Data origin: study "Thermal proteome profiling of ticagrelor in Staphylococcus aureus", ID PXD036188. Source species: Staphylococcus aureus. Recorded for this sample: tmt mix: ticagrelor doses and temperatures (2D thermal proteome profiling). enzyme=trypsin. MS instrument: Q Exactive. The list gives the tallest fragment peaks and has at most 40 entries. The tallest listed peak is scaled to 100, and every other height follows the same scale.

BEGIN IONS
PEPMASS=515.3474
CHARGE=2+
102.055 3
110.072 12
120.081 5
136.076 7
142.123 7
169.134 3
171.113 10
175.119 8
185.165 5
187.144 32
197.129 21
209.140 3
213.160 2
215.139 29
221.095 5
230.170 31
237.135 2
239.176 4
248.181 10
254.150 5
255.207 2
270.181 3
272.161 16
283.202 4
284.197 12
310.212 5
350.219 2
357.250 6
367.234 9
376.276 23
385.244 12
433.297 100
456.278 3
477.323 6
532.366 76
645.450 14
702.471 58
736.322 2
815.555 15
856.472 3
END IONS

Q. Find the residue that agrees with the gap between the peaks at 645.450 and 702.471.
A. The residue matching the gap of 57.021 is glycine (G), residue mass 57.021.

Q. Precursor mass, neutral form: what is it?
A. A neutral mass of 1028.680 Da follows from (m/z − 1.00728) × 2.

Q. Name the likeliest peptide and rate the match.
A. ITIGLVGK(+229.16), probability 99%

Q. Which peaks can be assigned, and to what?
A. 171.113 [IG internal], 185.165 [LV-CO internal], 187.144 [a2], 197.129 [b2-H2O], 213.160 [LV internal], 215.139 [b2], 230.170 [whole tag], 254.150 [TIG-H2O internal], 270.181 [GLV internal], 272.161 [TIG internal], 284.197 [IGL internal], 310.212 [b3-H2O], 357.250 [a4], 367.234 [b4-H2O], 376.276 [y1], 385.244 [b4], 433.297 [y2], 532.366 [y3], 645.450 [y4], 702.471 [y5], 815.555 [y6]

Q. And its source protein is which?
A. CTP synthase (pyrG, P65923), residues 292 to 299.

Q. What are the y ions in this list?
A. y1, y2, y3, y4, y5 and y6.

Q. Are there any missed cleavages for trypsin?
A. No.